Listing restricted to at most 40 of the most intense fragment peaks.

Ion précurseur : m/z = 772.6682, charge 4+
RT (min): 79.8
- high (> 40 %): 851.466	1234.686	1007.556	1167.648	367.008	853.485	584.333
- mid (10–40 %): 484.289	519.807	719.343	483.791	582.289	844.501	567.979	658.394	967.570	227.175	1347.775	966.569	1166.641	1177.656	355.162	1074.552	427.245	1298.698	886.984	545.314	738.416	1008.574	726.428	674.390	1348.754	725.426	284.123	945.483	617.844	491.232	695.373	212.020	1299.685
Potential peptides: {"LLEPVYMVEIQAPEGALGGIYSVLNQKR": "90%"}
Elemental formula: C140H227N35O41S
Calculated monoisotopic mass: 3086.6474 Da
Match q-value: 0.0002
Neutral mass: 3086.644 Da
Matched peaks:
y(16)++	851.466
y(11)	1234.686
y(8)	1007.556
LNQK internal	484.289
PVYMVE internal	719.343
y(7)	844.501
y(16)+++	567.979
y(5)	658.394
b(2)	227.175
y(12)	1347.775
y(10)	1177.656
APEG internal	355.162
b(9)	1074.552
y(17)++	886.984
y(4)	545.314
y(14)++	738.416
y(12)++	674.390
PEG internal	284.123
y(11)++	617.844
PVYM internal	491.232

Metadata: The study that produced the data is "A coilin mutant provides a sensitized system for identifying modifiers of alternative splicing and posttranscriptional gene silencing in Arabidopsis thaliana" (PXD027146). The sample was sourced from Arabidopsis thaliana. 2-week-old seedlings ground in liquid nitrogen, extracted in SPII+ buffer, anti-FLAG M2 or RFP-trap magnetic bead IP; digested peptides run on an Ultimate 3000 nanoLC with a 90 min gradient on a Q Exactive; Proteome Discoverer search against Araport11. Sample conditions: strain: Col-0; material: seedlings; time: 2 weeks old. The sample was digested using trypsin. The peptide ions were fragmented by HCD; the mass spectrometer was Q Exactive.